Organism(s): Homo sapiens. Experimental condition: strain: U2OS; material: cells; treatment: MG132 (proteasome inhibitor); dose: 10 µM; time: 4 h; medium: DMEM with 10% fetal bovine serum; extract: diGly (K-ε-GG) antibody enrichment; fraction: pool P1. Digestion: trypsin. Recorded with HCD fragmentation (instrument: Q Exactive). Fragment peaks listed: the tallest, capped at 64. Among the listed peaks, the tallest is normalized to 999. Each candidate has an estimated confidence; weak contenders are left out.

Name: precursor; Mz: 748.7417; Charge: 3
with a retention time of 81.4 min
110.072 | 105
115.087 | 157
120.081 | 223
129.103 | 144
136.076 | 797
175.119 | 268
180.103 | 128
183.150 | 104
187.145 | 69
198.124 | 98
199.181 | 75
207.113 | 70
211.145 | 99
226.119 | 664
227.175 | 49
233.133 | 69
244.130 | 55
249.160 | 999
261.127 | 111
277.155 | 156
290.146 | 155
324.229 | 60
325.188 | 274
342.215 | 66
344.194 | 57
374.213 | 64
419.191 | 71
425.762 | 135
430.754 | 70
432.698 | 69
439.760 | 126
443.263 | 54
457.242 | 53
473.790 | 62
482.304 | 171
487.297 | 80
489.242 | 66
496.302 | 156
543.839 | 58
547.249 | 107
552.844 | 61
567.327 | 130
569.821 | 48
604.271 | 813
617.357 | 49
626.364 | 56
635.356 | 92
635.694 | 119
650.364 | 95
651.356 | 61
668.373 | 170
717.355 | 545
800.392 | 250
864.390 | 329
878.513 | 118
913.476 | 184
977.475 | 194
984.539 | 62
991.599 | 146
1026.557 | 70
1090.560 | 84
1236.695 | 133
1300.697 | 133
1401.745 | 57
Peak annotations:
175.12,y1 +R
290.15,y2 +D
419.19,y3 +E
547.25,y4 +Q
604.27,y5 +G
717.36,y6 +L
864.39,y7 +M(ox)
432.70,y7^2+
977.48,y8 +L
489.24,y8^2+
1090.56,y9 +L
1300.70,y11 +PL
1401.75,y12 +T
984.54,y16^2+
277.16,b2 +YI
374.21,b3 +P
800.39,y7-CH4SO
913.48,y8-CH4SO
457.24,y8-CH4SO^2+
1236.70,y11-CH4SO
1026.56,b17-H2O^2+
249.16,a2
183.15,internal IP-CO
198.12,internal PQ-CO
199.18,internal LL-CO
211.15,internal IP
226.12,internal PQ
227.18,internal LL
233.13,internal LM(ox)-CO
261.13,internal LM(ox)
324.23,internal PLL
325.19,internal PQV
342.22,internal VK(gg)
344.19,internal K(gg)T
443.26,internal VK(gg)T
487.30,internal LLLM(ox)
567.33,internal PQVK(gg)
668.37,internal PQVK(gg)T
136.08,immonium Y
Best match: YIPQVK(gg)TPLLLM(ox)LGQEDR - 99%
Molecular formula: C100H166N26O30S
Monoisotopic mass: 2243.1984 Da
Mass error: +2.2 ppm
Matched intensity: 75%
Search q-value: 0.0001
From protein: Acylamino-acid-releasing enzyme (APEH, P13798)
Residues: 659-676
Measured neutral mass: 2243.203 Da
Residues whose order the peaks leave open: Y1-I2, Q4-K6, P8-L9